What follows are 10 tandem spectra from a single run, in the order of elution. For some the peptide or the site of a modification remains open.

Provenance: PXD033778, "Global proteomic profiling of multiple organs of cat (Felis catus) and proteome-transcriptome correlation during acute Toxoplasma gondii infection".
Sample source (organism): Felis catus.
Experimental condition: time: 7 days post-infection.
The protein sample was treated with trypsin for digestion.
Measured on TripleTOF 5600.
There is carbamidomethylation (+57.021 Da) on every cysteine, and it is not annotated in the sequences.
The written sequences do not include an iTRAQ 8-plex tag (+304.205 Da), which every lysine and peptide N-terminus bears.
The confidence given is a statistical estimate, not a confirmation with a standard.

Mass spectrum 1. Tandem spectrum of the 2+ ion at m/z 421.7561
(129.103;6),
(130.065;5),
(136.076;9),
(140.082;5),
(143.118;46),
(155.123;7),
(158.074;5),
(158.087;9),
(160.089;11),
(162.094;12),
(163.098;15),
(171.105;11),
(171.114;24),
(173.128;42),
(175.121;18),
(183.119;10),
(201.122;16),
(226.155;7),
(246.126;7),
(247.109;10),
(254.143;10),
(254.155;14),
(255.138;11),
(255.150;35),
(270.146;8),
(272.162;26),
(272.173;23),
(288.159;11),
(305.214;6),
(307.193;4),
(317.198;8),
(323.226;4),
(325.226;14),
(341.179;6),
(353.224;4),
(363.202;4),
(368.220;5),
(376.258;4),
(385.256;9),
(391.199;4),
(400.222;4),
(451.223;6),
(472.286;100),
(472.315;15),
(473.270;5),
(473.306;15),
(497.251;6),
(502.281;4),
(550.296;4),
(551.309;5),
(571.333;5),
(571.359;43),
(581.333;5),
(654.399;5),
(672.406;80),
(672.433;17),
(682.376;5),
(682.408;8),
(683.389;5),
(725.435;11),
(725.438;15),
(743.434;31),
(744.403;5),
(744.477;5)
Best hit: no reliable match
Neutral mass: 841.498 Da

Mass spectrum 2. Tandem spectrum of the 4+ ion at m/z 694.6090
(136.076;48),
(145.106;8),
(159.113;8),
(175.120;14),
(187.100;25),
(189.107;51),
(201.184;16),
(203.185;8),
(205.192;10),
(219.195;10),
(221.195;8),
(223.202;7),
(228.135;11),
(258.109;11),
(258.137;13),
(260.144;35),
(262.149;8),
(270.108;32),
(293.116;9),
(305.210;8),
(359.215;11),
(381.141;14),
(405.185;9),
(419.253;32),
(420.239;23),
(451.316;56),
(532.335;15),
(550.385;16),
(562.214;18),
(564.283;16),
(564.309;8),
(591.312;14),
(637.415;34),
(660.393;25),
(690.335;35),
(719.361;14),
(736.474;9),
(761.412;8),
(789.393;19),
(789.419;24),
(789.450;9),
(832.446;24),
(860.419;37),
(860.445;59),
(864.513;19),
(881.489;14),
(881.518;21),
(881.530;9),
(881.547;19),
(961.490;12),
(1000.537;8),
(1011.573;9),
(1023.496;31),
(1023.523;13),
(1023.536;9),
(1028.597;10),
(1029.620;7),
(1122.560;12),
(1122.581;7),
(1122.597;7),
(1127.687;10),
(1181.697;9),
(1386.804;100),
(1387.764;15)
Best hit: unassigned
Neutral mass: 2774.407 Da

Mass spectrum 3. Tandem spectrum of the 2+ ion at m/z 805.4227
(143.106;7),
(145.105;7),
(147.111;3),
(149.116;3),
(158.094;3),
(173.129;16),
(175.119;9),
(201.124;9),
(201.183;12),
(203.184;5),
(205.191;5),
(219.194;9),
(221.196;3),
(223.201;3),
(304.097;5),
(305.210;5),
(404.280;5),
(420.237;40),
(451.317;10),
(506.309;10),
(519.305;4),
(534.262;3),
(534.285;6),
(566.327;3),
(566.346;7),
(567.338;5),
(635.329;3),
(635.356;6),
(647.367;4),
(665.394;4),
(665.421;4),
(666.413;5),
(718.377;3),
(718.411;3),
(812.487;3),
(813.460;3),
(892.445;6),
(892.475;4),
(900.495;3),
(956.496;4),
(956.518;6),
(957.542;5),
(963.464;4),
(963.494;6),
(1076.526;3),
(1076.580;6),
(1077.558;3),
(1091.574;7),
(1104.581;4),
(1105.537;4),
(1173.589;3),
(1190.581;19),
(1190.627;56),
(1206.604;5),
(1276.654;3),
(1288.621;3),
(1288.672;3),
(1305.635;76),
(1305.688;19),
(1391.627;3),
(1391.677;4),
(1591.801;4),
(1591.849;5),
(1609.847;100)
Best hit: none found
Neutral mass: 1608.831 Da

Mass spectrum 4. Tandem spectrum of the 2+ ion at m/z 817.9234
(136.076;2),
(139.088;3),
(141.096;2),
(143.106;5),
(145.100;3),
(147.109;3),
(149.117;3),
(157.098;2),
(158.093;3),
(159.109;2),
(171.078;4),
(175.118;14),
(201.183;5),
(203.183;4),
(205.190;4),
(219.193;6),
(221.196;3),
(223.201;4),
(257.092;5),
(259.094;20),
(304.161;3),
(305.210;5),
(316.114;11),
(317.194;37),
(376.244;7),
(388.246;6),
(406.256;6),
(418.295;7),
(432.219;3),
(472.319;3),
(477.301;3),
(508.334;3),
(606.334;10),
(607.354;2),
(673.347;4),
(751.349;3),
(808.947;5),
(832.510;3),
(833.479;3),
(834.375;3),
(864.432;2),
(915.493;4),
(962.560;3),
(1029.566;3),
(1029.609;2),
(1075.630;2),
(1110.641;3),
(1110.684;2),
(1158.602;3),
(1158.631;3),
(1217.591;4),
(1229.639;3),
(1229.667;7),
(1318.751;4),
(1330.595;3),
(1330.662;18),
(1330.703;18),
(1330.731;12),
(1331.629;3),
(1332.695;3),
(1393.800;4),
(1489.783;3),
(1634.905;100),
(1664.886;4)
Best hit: no peptide assigned
Neutral mass: 1633.832 Da

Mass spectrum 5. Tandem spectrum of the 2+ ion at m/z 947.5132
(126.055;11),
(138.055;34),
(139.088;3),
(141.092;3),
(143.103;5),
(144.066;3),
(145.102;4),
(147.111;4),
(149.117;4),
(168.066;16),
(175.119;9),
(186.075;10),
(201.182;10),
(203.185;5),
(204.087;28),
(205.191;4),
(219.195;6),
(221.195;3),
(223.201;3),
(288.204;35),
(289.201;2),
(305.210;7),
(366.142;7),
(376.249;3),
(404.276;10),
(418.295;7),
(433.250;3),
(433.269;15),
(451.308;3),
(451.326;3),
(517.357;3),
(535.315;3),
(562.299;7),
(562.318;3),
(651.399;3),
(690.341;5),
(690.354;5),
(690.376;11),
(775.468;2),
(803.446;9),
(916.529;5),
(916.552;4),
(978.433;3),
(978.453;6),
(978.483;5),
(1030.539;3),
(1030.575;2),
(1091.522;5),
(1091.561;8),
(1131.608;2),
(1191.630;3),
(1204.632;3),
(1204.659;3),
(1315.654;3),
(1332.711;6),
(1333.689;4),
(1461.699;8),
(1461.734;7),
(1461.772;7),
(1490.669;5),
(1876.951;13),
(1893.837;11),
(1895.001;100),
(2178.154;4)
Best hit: none found
Neutral mass: 1893.012 Da

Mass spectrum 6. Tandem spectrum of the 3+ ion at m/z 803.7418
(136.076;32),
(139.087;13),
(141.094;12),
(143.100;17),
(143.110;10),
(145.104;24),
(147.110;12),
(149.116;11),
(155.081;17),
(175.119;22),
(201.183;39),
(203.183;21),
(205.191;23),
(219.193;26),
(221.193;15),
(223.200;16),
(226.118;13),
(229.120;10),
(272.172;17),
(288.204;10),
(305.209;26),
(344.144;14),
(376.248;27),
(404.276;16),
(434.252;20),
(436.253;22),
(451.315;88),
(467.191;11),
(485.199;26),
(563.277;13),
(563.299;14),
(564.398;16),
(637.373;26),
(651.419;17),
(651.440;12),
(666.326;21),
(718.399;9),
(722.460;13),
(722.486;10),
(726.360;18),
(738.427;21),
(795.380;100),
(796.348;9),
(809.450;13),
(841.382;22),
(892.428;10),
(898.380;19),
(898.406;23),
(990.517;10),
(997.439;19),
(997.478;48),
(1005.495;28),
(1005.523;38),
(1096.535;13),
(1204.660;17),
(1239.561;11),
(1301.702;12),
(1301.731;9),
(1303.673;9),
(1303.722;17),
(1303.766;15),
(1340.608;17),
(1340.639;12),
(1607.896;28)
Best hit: no peptide assigned
Neutral mass: 2408.204 Da

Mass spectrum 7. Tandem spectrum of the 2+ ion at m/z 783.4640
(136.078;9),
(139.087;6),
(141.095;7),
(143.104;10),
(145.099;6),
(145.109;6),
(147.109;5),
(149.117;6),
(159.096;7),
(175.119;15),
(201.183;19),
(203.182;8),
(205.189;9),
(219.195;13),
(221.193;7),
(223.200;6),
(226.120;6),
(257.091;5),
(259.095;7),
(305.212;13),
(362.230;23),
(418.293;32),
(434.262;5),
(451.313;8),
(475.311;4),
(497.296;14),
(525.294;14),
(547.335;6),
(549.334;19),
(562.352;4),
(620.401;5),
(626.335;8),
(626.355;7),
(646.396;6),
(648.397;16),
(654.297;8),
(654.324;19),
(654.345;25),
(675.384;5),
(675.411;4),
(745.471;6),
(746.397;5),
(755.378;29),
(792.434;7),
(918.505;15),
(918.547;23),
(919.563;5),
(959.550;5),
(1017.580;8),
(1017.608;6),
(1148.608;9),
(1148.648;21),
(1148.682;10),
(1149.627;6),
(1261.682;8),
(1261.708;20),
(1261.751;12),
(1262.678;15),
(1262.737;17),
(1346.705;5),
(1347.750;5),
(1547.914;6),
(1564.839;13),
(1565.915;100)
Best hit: LMVPVTVVFTR (60%)
Neutral mass: 1564.913 Da
Fragment matches: 175.12 [y1], 305.21 [tag ion], 418.29 [b1], 549.33 [b2], 620.40 [a3], 648.40 [b3], 745.47 [b4], 918.55 [y8], 1017.61 [y9], 1148.65 [y10]

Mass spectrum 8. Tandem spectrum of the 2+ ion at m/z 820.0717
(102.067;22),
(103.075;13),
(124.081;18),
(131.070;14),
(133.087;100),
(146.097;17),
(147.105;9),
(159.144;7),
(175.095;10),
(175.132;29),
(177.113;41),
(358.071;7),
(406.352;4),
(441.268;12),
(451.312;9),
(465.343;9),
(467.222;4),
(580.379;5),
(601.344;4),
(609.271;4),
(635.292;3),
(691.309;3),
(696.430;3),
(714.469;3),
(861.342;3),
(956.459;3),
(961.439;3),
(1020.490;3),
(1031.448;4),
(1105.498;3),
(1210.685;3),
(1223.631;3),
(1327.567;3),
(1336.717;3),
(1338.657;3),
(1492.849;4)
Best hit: no confident match
Neutral mass: 1638.129 Da

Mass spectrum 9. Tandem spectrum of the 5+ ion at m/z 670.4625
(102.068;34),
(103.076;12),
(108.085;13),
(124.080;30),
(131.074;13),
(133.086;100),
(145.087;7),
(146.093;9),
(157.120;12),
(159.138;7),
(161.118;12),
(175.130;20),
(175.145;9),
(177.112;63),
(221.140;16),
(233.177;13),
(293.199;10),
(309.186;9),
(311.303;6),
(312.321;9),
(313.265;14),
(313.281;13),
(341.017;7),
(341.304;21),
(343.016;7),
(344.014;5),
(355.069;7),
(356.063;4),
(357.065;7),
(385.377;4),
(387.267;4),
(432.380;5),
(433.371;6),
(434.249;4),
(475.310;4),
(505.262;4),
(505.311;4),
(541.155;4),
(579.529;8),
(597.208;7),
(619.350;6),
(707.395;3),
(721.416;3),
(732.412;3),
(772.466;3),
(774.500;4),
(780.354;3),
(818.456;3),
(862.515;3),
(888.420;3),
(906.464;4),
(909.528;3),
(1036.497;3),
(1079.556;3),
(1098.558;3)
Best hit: unassigned
Neutral mass: 3347.276 Da

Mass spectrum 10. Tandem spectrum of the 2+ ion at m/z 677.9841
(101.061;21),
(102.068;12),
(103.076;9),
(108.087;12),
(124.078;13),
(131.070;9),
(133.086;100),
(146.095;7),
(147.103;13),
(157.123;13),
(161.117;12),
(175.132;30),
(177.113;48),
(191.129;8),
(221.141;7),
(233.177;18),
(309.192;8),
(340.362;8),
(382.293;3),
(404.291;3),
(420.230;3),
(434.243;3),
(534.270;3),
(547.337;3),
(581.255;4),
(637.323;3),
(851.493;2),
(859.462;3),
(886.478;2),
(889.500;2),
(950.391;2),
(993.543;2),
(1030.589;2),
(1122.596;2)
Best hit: no reliable match
Neutral mass: 1353.954 Da